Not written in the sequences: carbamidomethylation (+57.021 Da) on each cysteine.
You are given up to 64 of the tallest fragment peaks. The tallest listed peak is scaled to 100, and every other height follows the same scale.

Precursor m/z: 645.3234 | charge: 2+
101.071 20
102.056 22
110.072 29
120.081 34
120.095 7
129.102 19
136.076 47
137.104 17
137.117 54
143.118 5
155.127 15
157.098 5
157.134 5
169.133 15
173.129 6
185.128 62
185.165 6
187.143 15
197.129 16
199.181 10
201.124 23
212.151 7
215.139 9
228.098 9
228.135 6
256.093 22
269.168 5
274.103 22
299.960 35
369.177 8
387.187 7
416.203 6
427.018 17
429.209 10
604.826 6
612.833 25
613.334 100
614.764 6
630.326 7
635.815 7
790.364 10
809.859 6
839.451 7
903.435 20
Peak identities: y1-H2O at 137.117, b3 at 274.103, b3-H2O at 256.093, y7 at 903.435, y1 at 155.127, y6 at 790.364, b4-H2O at 369.177, y5 at 630.326, y7-CH4SO at 839.451, b4 at 387.187, y3 at 416.203, y2 at 269.168
Peptide: DGTILCTLM[Oxidation]NK[Label:13C(6)15N(2)] - 99%
Chemical formula: C46[13C]6H92N12[15N]2O19S2
Calculated monoisotopic mass: 1288.6247 Da
Share of listed intensity explained: 23%
Backbone bonds with an ion: 7 of 10

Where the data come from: SILAC-labeled Huh7.5 cells, biotin labeling, streptavidin pull-down of mixed light/heavy lysates, SDS-PAGE and in-gel trypsin digestion; nanoAcquity C18 60 min gradient, Q Exactive DDA top15 HCD. Experimental condition: organism: Homo sapiens; hepatitis C virus; strain: Huh7.5; material: cell lysate streptavidin pull-down; extract: biotinylated proteins, streptavidin enrichment, in-gel trypsin digest. Digest: trypsin. The fragmentation method was HCD, and the measurements were made on Q Exactive.